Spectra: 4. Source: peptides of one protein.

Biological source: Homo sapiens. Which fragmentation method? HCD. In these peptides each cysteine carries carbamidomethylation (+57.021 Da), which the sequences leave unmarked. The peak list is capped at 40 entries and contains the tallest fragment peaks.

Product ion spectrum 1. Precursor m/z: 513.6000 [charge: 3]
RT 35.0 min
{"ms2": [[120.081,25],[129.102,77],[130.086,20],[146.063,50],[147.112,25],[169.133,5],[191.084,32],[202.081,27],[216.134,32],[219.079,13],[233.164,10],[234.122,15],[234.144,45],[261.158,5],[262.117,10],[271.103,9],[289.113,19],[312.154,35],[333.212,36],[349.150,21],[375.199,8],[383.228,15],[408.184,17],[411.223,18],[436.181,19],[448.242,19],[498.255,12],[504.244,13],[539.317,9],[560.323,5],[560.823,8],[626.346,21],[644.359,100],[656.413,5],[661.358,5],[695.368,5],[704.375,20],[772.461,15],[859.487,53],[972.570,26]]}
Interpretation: MSSNFLSKPVDVSK
P(correct): 99%
Other contenders: n/a
Peak identities:
* 147.112 = y1
* 234.144 = y2
* 333.212 = y3
* 448.242 = y4
* 644.359 = y6
* 859.487 = y8
* 972.570 = y9
* 560.323 = y10++
* 704.375 = y13++
* 219.079 = b2
* 129.102 = y1-H2O
* 130.086 = y1-NH3
* 216.134 = y2-H2O
* 626.346 = y6-H2O
* 695.368 = y13-H2O++
* 191.084 = a2
* 202.081 = int. SN
* 233.164 = int. FL-CO
* 234.122 = int. NF-CO
* 261.158 = int. FL
* 262.117 = int. NF
* 271.103 = int. SSN-H2O
* 289.113 = int. SSN
* 312.154 = int. PVD
* 349.150 = int. SNF
* 375.199 = int. NFL
* 411.223 = int. PVDV
* 436.181 = int. SSNF
* 498.255 = int. PVDVS
* 120.081 = immonium F

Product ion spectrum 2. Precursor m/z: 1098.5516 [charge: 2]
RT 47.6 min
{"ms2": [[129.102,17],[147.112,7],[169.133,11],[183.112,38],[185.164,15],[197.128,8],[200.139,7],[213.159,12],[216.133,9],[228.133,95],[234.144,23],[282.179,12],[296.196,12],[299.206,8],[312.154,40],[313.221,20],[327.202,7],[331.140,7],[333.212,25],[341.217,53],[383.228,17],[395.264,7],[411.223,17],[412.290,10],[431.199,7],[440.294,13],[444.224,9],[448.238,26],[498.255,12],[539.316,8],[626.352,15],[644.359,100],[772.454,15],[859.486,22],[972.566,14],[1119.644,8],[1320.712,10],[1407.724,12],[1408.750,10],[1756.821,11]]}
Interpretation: AVLVCDMSSNFLSKPVDVSK
P(correct): 98%
Other contenders: n/a
Peak identities:
* 147.112 = y1
* 234.144 = y2
* 333.212 = y3
* 448.238 = y4
* 644.359 = y6
* 772.454 = y7
* 859.486 = y8
* 972.566 = y9
* 1119.644 = y10
* 1320.712 = y12
* 129.102 = y1-H2O
* 216.133 = y2-H2O
* 626.352 = y6-H2O
* 312.154 = int. PVD
* 411.223 = int. PVDV
* 498.255 = int. PVDVS

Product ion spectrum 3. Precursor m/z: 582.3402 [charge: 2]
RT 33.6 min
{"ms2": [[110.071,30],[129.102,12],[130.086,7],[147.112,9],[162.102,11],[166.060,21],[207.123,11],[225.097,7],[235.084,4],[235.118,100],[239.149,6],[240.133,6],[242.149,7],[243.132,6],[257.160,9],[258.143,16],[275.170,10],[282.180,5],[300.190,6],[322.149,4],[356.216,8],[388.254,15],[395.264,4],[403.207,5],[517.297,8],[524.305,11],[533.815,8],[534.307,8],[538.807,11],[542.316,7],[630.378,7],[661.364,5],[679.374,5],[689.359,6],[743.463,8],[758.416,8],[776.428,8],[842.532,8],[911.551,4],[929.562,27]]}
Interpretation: PHSVLLEIQK
P(correct): 99%
Other contenders: n/a
Peak identities:
* 147.112 = y1
* 275.170 = y2
* 388.254 = y3
* 517.297 = y4
* 630.378 = y5
* 743.463 = y6
* 842.532 = y7
* 929.562 = y8
* 533.815 = y9++
* 235.118 = b2
* 322.149 = b3
* 534.307 = b5
* 776.428 = b7
* 129.102 = y1-H2O
* 130.086 = y1-NH3
* 257.160 = y2-H2O
* 258.143 = y2-NH3
* 911.551 = y8-H2O
* 403.207 = b4-H2O
* 758.416 = b7-H2O
* 207.123 = a2
* 225.097 = int. HS
* 242.149 = int. IQ
* 243.132 = int. LE
* 282.180 = int. SVL-H2O
* 300.190 = int. SVL
* 356.216 = int. LLE
* 110.071 = immonium H

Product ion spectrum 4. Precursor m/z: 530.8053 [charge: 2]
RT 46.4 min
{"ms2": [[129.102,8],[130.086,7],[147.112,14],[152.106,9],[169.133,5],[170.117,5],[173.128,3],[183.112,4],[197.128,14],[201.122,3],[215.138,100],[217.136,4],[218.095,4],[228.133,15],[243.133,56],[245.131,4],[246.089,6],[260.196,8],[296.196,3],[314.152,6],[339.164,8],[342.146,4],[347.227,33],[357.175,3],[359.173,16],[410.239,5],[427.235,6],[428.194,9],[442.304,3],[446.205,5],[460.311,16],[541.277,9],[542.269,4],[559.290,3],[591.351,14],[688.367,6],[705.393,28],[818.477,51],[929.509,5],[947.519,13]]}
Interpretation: LELNMLSLK
P(correct): 99%
Other contenders: n/a
Peak identities:
* 147.112 = y1
* 260.196 = y2
* 347.227 = y3
* 460.311 = y4
* 591.351 = y5
* 705.393 = y6
* 818.477 = y7
* 947.519 = y8
* 243.133 = b2
* 129.102 = y1-H2O
* 130.086 = y1-NH3
* 442.304 = y4-H2O
* 688.367 = y6-NH3
* 929.509 = y8-H2O
* 215.138 = a2
* 173.128 = int. LS-CO
* 183.112 = int. LS-H2O
* 201.122 = int. LS
* 217.136 = int. ML-CO
* 218.095 = int. NM-CO
* 228.133 = int. LN
* 245.131 = int. ML
* 246.089 = int. NM
* 339.164 = int. ELN-H2O
* 357.175 = int. ELN
* 359.173 = int. LNM
* 446.205 = int. NMLS

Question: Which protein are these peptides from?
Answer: Phosphoserine aminotransferase (PSAT1, Q9Y617).

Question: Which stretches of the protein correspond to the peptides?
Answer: PHSVLLEIQK (18-27), AVLVCDMSSNFLSKPVDVSK (171-190), MSSNFLSKPVDVSK (177-190), LELNMLSLK (325-333).

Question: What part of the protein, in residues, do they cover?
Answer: 39 of 370 residues; coverage 11%.